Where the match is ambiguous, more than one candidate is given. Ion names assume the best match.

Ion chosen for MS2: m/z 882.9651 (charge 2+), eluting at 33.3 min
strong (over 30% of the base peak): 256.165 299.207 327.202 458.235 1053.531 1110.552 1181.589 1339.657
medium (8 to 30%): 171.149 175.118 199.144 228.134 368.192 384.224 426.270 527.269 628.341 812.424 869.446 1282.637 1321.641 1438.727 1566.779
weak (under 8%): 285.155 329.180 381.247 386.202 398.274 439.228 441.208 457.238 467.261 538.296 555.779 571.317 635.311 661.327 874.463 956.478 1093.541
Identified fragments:
a2	171.149
y1	175.118
b2	199.144
VGA internal	228.134
b3	256.165
GAVG internal	285.155
a4	299.207
b4	327.202
AVGT internal	329.180
a5	398.274
b5	426.270
y4-NH3	441.208
y4	458.235
y11 2+	527.269
y12 2+	555.779
y5	571.317
y6	628.341
y15-H2O 2+	661.327
y8	812.424
y9	869.446
y10	956.478
y11	1053.531
y12	1110.552
y13	1181.589
y14	1282.637
y15-H2O	1321.641
y15	1339.657
y16	1438.727
y18	1566.779
Peptide: VVGAVGTAGPSGPSGLPGER
Probability correct: 99%
Not ruled out: none
Modifications: none
Formula: C75H125N23O26
Monoisotopic mass: 1763.9166 Da
Precursor mass error: -0.5 ppm
Bond coverage: 15 of 19
Source protein: Collagen alpha-2(I) chain (COL1A2, P08123)
Location: 626-645
Species: Homo sapiens
Precursor neutral mass: 1763.916 Da

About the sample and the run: The biological source of the sample is Homo sapiens. The sample: clinical group: histologically normal; time: fetal; material: testis; extract: basic reversed-phase peptide fractionation; method: basic reversed-phase fractionation, LTQ Orbitrap Elite; fraction: 06. Peptides were fragmented with HCD.